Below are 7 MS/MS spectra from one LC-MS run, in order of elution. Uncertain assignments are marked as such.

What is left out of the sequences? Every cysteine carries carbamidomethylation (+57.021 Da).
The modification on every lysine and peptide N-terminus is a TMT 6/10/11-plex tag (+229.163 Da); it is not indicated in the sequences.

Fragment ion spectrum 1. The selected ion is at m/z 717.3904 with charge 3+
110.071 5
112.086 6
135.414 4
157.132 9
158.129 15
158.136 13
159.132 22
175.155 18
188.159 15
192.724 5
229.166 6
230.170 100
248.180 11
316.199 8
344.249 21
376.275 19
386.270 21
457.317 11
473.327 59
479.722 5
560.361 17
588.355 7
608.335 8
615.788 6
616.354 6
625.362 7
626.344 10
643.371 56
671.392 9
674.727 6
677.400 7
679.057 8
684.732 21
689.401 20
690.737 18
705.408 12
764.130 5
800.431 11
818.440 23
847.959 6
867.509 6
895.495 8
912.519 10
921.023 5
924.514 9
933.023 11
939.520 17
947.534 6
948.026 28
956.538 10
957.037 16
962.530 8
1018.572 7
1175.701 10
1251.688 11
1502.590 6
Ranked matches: {"RTSS[+79.9663]PHKEESPK": 0.80, "RTS[+79.9663]SPHKEESPK": 0.10, "RT[+79.9663]SSPHKEESPK": 0.05}
Neutral mass: 2149.149 Da
Peak annotations (first sequence):
110.071 5 immonium H
112.086 6 immonium R-NH3
135.414 4 unknown
157.132 9 unknown
158.129 15 unknown
158.136 13 unknown
159.132 22 unknown
175.155 18 unknown
188.159 15 unknown
192.724 5 unknown
229.166 6 unknown
230.170 100 intact tag
248.180 11 unknown
316.199 8 unknown
344.249 21 unknown
376.275 19 y1+
386.270 21 b1+
457.317 11 unknown
473.327 59 y2+
479.722 5 b6-NH3++
560.361 17 y3+
588.355 7 y6++
608.335 8 unknown
615.788 6 unknown
616.354 6 unknown
625.362 7 unknown
626.344 10 unknown
643.371 56 b4-H3PO4+
671.392 9 y4-H2O+
674.727 6 unknown
677.400 7 unknown
679.057 8 unknown
684.732 21 prec-H3PO4+++
689.401 20 y4+
690.737 18 unknown
705.408 12 y8++
764.130 5 unknown
800.431 11 y5-H2O+
818.440 23 y5+
847.959 6 unknown
867.509 6 unknown
895.495 8 unknown
912.519 10 unknown
921.023 5 unknown
924.514 9 unknown
933.023 11 unknown
939.520 17 unknown
947.534 6 unknown
948.026 28 unknown
956.538 10 unknown
957.037 16 unknown
962.530 8 unknown
1018.572 7 unknown
1175.701 10 y6+
1251.688 11 unknown
1502.590 6 unknown

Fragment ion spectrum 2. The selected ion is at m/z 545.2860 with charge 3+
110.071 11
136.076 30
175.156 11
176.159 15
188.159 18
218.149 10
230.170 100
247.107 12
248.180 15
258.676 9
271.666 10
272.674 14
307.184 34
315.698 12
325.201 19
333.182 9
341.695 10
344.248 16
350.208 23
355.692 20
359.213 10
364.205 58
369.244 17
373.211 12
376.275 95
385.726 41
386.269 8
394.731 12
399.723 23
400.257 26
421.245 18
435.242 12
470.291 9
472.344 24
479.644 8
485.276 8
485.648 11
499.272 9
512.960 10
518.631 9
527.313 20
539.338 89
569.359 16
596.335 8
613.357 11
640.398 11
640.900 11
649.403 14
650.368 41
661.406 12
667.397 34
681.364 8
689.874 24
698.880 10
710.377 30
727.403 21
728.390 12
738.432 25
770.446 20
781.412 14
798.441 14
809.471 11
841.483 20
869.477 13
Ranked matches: {"RTGS[+79.9663]NAAQYK": 0.99}
Precursor mass error: -1.8 ppm
Matched intensity: 51%
Cleavages seen: 7 of 9
Neutral mass: 1632.836 Da
Peak annotations:
110.071 11 unknown
136.076 30 immonium Y
175.156 11 unknown
176.159 15 unknown
188.159 18 unknown
218.149 10 unknown
230.170 100 intact tag
247.107 12 unknown
248.180 15 unknown
258.676 9 unknown
271.666 10 unknown
272.674 14 b3++
307.184 34 b4-H3PO4++
315.698 12 unknown
325.201 19 unknown
333.182 9 unknown
341.695 10 unknown
344.248 16 unknown
350.208 23 unknown
355.692 20 unknown
359.213 10 unknown
364.205 58 b5-H3PO4++
369.244 17 unknown
373.211 12 unknown
376.275 95 y1+
385.726 41 unknown
386.269 8 b1+
394.731 12 unknown
399.723 23 b6-H3PO4++
400.257 26 unknown
421.245 18 unknown
435.242 12 b7-H3PO4++
470.291 9 b2-NH3+
472.344 24 unknown
479.644 8 unknown
485.276 8 unknown
485.648 11 unknown
499.272 9 b8-H3PO4++
512.960 10 unknown
518.631 9 unknown
527.313 20 b3-NH3+
539.338 89 y2+
569.359 16 unknown
596.335 8 unknown
613.357 11 b4-H3PO4+
640.398 11 unknown
640.900 11 unknown
649.403 14 unknown
650.368 41 y3-NH3+
661.406 12 unknown
667.397 34 y3+
681.364 8 unknown
689.874 24 unknown
698.880 10 unknown
710.377 30 unknown
727.403 21 b5-H3PO4+
728.390 12 unknown
738.432 25 y4+
770.446 20 unknown
781.412 14 unknown
798.441 14 b6-H3PO4+
809.471 11 y5+
841.483 20 unknown
869.477 13 b7-H3PO4+

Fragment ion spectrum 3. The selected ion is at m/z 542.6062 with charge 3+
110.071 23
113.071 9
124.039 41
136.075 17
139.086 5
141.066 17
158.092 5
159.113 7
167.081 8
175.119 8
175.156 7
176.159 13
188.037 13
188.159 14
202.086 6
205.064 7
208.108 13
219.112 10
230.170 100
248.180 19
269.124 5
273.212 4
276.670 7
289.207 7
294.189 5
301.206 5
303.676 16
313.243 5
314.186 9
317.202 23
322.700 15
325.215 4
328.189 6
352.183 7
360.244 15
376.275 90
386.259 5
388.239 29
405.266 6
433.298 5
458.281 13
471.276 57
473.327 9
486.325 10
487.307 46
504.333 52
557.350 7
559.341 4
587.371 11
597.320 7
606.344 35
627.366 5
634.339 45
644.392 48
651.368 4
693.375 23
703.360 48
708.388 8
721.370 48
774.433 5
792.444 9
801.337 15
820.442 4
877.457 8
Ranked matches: {"SAT[+79.9663]YSVGM[+15.9949]QK": 0.98}
Precursor mass error: +1.9 ppm
Matched intensity: 57%
Cleavages seen: 6 of 9
Neutral mass: 1624.797 Da
Peak annotations:
110.071 23 unknown
113.071 9 unknown
124.039 41 unknown
136.075 17 immonium Y
139.086 5 unknown
141.066 17 unknown
158.092 5 unknown
159.113 7 unknown
167.081 8 unknown
175.119 8 unknown
175.156 7 unknown
176.159 13 unknown
188.037 13 unknown
188.159 14 unknown
202.086 6 unknown
205.064 7 internal GM[+15.9949]
208.108 13 unknown
219.112 10 unknown
230.170 100 intact tag
248.180 19 unknown
269.124 5 unknown
273.212 4 unknown
276.670 7 unknown
289.207 7 a1+
294.189 5 unknown
301.206 5 unknown
303.676 16 unknown
313.243 5 unknown
314.186 9 unknown
317.202 23 b1+
322.700 15 unknown
325.215 4 unknown
328.189 6 unknown
352.183 7 unknown
360.244 15 a2+
376.275 90 y1+
386.259 5 unknown
388.239 29 b2+
405.266 6 unknown
433.298 5 unknown
458.281 13 unknown
471.276 57 b3-H3PO4+
473.327 9 unknown
486.325 10 y2-H2O+
487.307 46 y2-NH3+
504.333 52 y2+
557.350 7 unknown
559.341 4 unknown
587.371 11 y3-CH4SO+
597.320 7 unknown
606.344 35 unknown
627.366 5 unknown
634.339 45 b4-H3PO4+
644.392 48 y4-CH4SO+
651.368 4 y3+
693.375 23 unknown
703.360 48 unknown
708.388 8 y4+
721.370 48 b5-H3PO4+
774.433 5 unknown
792.444 9 unknown
801.337 15 b5-H2O+
820.442 4 b6-H3PO4+
877.457 8 b7-H3PO4+

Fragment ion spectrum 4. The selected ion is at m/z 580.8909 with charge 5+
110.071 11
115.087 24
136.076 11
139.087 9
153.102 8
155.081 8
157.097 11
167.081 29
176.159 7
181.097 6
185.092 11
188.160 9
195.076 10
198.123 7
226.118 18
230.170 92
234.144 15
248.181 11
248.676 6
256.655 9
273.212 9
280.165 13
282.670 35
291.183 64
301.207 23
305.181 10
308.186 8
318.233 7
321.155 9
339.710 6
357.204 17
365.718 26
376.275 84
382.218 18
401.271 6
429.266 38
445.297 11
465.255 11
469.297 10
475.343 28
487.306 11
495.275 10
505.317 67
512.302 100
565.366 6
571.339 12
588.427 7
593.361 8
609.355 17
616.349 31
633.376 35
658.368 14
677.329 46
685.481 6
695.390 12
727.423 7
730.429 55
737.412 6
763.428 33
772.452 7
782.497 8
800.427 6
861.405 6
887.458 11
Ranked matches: {"AQT[+79.9663]PPGPSLSGSKS[+79.9663]PCPQEK": 0.40, "AQT[+79.9663]PPGPSLS[+79.9663]GSKSPCPQEK": 0.20, "AQT[+79.9663]PPGPS[+79.9663]LSGSKSPCPQEK": 0.20, "AQT[+79.9663]PPGPSLSGS[+79.9663]KSPCPQEK": 0.10}
Neutral mass: 2899.418 Da
Peak annotations (first sequence):
110.071 11 unknown
115.087 24 unknown
136.076 11 unknown
139.087 9 unknown
153.102 8 unknown
155.081 8 internal PG
157.097 11 internal PS-CO
167.081 29 internal PS-H2O
176.159 7 unknown
181.097 6 unknown
185.092 11 internal PS
188.160 9 unknown
195.076 10 unknown
198.123 7 internal PQ-CO
226.118 18 internal PQ
230.170 92 intact tag
234.144 15 unknown
248.181 11 unknown
248.676 6 unknown
256.655 9 unknown
273.212 9 a1+
280.165 13 unknown
282.670 35 unknown
291.183 64 unknown
301.207 23 b1+
305.181 10 unknown
308.186 8 y3-H2O++
318.233 7 unknown
321.155 9 unknown
339.710 6 unknown
357.204 17 y4-NH3++
365.718 26 y4++
376.275 84 y1+
382.218 18 unknown
401.271 6 a2+
429.266 38 b2+
445.297 11 internal SK
465.255 11 unknown
469.297 10 unknown
475.343 28 unknown
487.306 11 y2-H2O+
495.275 10 unknown
505.317 67 y2+
512.302 100 b3-H3PO4+
565.366 6 unknown
571.339 12 unknown
588.427 7 unknown
593.361 8 unknown
609.355 17 b4-H3PO4+
616.349 31 y3-NH3+
633.376 35 y3+
658.368 14 unknown
677.329 46 unknown
685.481 6 unknown
695.390 12 unknown
727.423 7 unknown
730.429 55 y4+
737.412 6 unknown
763.428 33 b6-H3PO4+
772.452 7 unknown
782.497 8 unknown
800.427 6 unknown
861.405 6 b6+
887.458 11 unknown

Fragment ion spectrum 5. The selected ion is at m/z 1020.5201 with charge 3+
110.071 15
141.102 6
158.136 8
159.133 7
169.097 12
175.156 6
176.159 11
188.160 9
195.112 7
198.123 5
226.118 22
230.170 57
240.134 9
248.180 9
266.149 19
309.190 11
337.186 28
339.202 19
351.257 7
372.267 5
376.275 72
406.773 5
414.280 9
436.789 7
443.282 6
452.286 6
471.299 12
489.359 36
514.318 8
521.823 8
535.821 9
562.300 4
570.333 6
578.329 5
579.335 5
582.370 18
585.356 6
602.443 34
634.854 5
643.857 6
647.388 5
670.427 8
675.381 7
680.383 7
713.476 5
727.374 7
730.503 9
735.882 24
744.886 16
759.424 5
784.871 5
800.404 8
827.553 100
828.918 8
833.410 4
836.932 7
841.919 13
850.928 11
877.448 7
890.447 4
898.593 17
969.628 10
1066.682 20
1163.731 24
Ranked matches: {"KRES[+79.9663]ESESDET[+79.9663]PPAAPQLIK": 0.80, "KRES[+79.9663]ESES[+79.9663]DETPPAAPQLIK": 0.15}
Neutral mass: 3058.538 Da
Peak annotations (first sequence):
110.071 15 unknown
141.102 6 internal PA-CO
158.136 8 unknown
159.133 7 unknown
169.097 12 internal PA
175.156 6 unknown
176.159 11 unknown
188.160 9 unknown
195.112 7 internal PP
198.123 5 internal PQ-CO
226.118 22 internal PQ
230.170 57 intact tag
240.134 9 internal PAA
248.180 9 unknown
266.149 19 internal PPA
309.190 11 unknown
337.186 28 internal PPAA
339.202 19 internal PQL
351.257 7 unknown
372.267 5 b2++
376.275 72 y1+
406.773 5 unknown
414.280 9 y5++
436.789 7 b3++
443.282 6 unknown
452.286 6 internal PQLI
471.299 12 b4-H3PO4++
489.359 36 y2+
514.318 8 unknown
521.823 8 unknown
535.821 9 b5-H3PO4++
562.300 4 internal PPAAPQ
570.333 6 unknown
578.329 5 internal PAAPQL
579.335 5 b6-H3PO4++
582.370 18 y9++
585.356 6 unknown
602.443 34 y3+
634.854 5 unknown
643.857 6 b7-H3PO4++
647.388 5 unknown
670.427 8 unknown
675.381 7 unknown
680.383 7 unknown
713.476 5 y4-NH3+
727.374 7 unknown
730.503 9 y4+
735.882 24 unknown
744.886 16 b9-H3PO4++
759.424 5 unknown
784.871 5 b9-H2O++
800.404 8 unknown
827.553 100 y5+
828.918 8 unknown
833.410 4 unknown
836.932 7 unknown
841.919 13 unknown
850.928 11 unknown
877.448 7 unknown
890.447 4 unknown
898.593 17 y6+
969.628 10 y7+
1066.682 20 y8+
1163.731 24 y9+

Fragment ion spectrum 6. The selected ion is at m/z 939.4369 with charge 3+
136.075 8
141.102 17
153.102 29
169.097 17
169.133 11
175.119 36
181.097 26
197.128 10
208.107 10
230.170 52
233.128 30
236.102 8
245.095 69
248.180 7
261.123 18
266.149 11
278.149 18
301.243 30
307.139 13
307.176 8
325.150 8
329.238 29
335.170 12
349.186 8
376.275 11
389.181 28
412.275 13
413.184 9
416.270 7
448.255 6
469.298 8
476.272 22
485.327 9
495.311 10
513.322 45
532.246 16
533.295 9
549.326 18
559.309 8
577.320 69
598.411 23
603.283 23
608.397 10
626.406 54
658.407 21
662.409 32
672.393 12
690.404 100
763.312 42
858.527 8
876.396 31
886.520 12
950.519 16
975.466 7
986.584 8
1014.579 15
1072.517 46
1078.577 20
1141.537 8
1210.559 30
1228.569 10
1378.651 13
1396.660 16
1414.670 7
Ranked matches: {"VM[+15.9949]TIPYQPM[+15.9949]PASS[+79.9663]PVICAGGQDR": 0.90, "VM[+15.9949]TIPYQPM[+15.9949]PAS[+79.9663]SPVICAGGQDR": 0.05}
Precursor mass error: -2.1 ppm
Matched intensity: 75%
Cleavages seen: 13 of 22
Neutral mass: 2815.289 Da
Peak annotations (first sequence):
136.075 8 immonium Y
141.102 17 internal PA-CO
153.102 29 unknown
169.097 17 internal PA
169.133 11 internal PV-CO
175.119 36 y1+
181.097 26 unknown
197.128 10 internal PV
208.107 10 unknown
230.170 52 intact tag
233.128 30 internal PY-CO
236.102 8 unknown
245.095 69 internal PM[+15.9949]
248.180 7 unknown
261.123 18 internal PY
266.149 11 unknown
278.149 18 unknown
301.243 30 a1+
307.139 13 unknown
307.176 8 unknown
325.150 8 unknown
329.238 29 b1+
335.170 12 unknown
349.186 8 unknown
376.275 11 unknown
389.181 28 internal PYQ
412.275 13 b2-CH4SO+
413.184 9 internal PM[+15.9949]PA
416.270 7 unknown
448.255 6 unknown
469.298 8 unknown
476.272 22 b2+
485.327 9 unknown
495.311 10 unknown
513.322 45 b3-CH4SO+
532.246 16 y5+
533.295 9 unknown
549.326 18 a3+
559.309 8 b3-H2O+
577.320 69 b3+
598.411 23 unknown
603.283 23 y6+
608.397 10 unknown
626.406 54 b4-CH4SO+
658.407 21 unknown
662.409 32 a4+
672.393 12 b4-H2O+
690.404 100 b4+
763.312 42 y7+
858.527 8 unknown
876.396 31 y8+
886.520 12 b6-CH4SO+
950.519 16 b6+
975.466 7 y9+
986.584 8 unknown
1014.579 15 b7-CH4SO+
1072.517 46 y10+
1078.577 20 b7+
1141.537 8 y11-H3PO4+
1210.559 30 unknown
1228.569 10 y12-H3PO4+
1378.651 13 unknown
1396.660 16 y14-H3PO4+
1414.670 7 unknown

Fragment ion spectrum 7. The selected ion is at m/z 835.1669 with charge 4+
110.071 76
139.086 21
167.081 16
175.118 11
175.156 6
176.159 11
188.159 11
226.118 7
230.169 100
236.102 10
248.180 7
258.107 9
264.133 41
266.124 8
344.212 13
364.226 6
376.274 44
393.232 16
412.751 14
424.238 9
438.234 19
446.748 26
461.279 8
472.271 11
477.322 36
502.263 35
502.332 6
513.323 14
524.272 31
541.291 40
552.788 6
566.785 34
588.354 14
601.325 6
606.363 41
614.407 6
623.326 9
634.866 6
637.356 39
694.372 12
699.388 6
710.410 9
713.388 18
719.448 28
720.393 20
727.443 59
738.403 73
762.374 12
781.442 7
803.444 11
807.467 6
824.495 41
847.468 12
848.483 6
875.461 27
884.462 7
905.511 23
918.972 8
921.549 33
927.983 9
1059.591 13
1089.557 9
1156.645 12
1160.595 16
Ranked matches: {"NQS[+79.9663]PTEAEKPASSSLPSS[+79.9663]PPPQLLTR": 0.65, "NQS[+79.9663]PTEAEKPASSSLPS[+79.9663]SPPPQLLTR": 0.15, "anything else": 0.20}
Neutral mass: 3336.638 Da
Peak annotations (first sequence):
110.071 76 unknown
139.086 21 unknown
167.081 16 unknown
175.118 11 y1+
175.156 6 unknown
176.159 11 unknown
188.159 11 unknown
226.118 7 unknown
230.169 100 intact tag
236.102 10 unknown
248.180 7 unknown
258.107 9 unknown
264.133 41 unknown
266.124 8 unknown
344.212 13 b1+
364.226 6 y6++
376.274 44 unknown
393.232 16 unknown
412.751 14 y7++
424.238 9 unknown
438.234 19 unknown
446.748 26 unknown
461.279 8 y8++
472.271 11 b2+
477.322 36 unknown
502.263 35 unknown
502.332 6 y4+
513.323 14 unknown
524.272 31 unknown
541.291 40 b3-H3PO4+
552.788 6 unknown
566.785 34 unknown
588.354 14 unknown
601.325 6 unknown
606.363 41 unknown
614.407 6 unknown
623.326 9 unknown
634.866 6 unknown
637.356 39 unknown
694.372 12 unknown
699.388 6 unknown
710.410 9 y6-NH3+
713.388 18 b9-H3PO4++
719.448 28 unknown
720.393 20 unknown
727.443 59 y6+
738.403 73 unknown
762.374 12 b9++
781.442 7 unknown
803.444 11 unknown
807.467 6 y7-NH3+
824.495 41 y7+
847.468 12 unknown
848.483 6 unknown
875.461 27 unknown
884.462 7 b13-H3PO4++
905.511 23 unknown
918.972 8 unknown
921.549 33 y8+
927.983 9 b14-H3PO4++
1059.591 13 unknown
1089.557 9 unknown
1156.645 12 unknown
1160.595 16 unknown

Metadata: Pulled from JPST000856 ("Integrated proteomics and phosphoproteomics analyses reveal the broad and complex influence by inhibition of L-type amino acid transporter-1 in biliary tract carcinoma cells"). The sample is from Homo sapiens. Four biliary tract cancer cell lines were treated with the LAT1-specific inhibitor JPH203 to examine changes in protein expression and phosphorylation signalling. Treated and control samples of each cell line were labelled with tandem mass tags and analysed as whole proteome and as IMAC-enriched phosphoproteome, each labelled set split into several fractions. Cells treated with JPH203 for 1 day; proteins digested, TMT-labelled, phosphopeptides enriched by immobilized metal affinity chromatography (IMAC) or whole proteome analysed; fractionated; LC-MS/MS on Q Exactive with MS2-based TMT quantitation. Digested with trypsin. Data were collected on Q Exactive.